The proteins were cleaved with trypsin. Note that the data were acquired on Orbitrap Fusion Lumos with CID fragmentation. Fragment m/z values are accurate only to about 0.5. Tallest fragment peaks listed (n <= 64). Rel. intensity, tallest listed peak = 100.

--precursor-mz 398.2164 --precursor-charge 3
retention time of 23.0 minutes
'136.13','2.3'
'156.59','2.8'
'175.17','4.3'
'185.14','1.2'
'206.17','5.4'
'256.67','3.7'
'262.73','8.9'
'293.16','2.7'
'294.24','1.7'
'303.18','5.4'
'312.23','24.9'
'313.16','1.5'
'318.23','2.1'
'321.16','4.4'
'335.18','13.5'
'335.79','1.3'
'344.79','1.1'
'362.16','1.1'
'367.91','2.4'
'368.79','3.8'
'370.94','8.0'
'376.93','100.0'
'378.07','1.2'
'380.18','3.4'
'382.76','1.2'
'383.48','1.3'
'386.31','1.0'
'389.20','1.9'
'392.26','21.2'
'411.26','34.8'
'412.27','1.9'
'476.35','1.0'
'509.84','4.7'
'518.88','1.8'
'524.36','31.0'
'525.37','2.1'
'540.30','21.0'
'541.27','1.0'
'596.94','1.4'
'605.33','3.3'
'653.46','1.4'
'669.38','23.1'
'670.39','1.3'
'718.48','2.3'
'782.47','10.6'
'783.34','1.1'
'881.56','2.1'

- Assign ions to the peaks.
  175.17 (y1); 312.23 (y2); 156.59 (y2^2); 411.26 (y3); 206.17 (y3^2); 524.36 (y4); 262.73 (y4^2); 653.46 (y5); 540.30 (b2); 669.38 (b3); 335.18 (b3^2); 782.47 (b4); 881.56 (b5); 509.84 (b6^2); 318.23 (y5-18^2); 136.13 (immonium Y); 412.27 (y3+i); 525.37 (y4+i); 541.27 (b2+i); 670.39 (b3+i); 783.34 (b4+i)

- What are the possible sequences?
    [+229.1629]-M[+15.9949]YELVHR | 0.99

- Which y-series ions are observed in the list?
  y1, y2, y3, y4 and y5.

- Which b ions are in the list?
  b2, b3, b4, b5 and b6.

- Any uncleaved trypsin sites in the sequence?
  No missed cleavages.

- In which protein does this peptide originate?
  mRNA export factor GLE1 (GLE1, Q53GS7), residues 134 to 140.